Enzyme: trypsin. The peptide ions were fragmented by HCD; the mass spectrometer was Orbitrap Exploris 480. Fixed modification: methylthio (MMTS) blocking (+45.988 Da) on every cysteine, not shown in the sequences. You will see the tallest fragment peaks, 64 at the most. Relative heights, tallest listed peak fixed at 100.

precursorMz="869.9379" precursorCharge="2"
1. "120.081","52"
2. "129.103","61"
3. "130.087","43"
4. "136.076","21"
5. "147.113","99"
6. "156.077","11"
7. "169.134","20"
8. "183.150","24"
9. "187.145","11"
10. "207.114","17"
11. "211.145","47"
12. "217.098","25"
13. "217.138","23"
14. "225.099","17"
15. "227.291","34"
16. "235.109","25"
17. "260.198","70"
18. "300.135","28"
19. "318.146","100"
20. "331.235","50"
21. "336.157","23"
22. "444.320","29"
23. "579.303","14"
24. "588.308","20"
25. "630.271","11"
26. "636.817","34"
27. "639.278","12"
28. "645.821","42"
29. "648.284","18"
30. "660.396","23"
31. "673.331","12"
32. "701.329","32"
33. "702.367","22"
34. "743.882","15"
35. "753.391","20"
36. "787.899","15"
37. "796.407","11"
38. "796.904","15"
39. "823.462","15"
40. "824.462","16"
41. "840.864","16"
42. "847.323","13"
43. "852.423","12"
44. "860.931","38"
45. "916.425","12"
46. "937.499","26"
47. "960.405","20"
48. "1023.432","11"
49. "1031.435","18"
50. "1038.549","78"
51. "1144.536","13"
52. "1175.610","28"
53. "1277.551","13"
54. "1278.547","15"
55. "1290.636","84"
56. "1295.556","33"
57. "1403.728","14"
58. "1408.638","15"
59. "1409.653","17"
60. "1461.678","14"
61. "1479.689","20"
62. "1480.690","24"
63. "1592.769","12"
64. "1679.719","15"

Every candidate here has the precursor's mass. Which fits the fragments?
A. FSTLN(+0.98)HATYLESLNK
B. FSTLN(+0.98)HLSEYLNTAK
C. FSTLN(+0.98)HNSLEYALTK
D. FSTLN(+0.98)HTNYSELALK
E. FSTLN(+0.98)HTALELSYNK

Best fit: D
Number of matched b and y ions: 13 for A, 13 for B, 14 for C, 24 for D and 15 for E.

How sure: very strong
Matched peaks: y1 at 147.113, y2 at 260.198, y3 at 331.235, y4 at 444.320, y6 at 660.396, y7 at 823.462, y8 at 937.499, y9 at 1038.549, y10 at 1175.610, y10(2+) at 588.308, y11 at 1290.636, y11(2+) at 645.821, y12 at 1403.728, y12(2+) at 702.367, y14(2+) at 796.407, b2 at 235.109, b3 at 336.157, b6 at 701.329, b8 at 916.425, b11 at 1295.556, b11(2+) at 648.284, b12 at 1408.638, b13 at 1479.689, b14 at 1592.769, y1-H2O at 129.103, y1-NH3 at 130.087, y10-H2O(2+) at 579.303, y11-H2O(2+) at 636.817, y13-H2O(2+) at 743.882, y14-NH3(2+) at 787.899, b2-H2O at 217.098, b3-H2O at 318.146, b11-H2O at 1277.551, b11-H2O(2+) at 639.278, b13-H2O at 1461.678, a2 at 207.114, a6 at 673.331, precursor-H2O(2+) at 860.931, immonium F at 120.081, immonium Y at 136.076, y14(2+)+i at 796.904, y7+i at 824.462, b11-H2O+i at 1278.547, b12+i at 1409.653, b13+i at 1480.690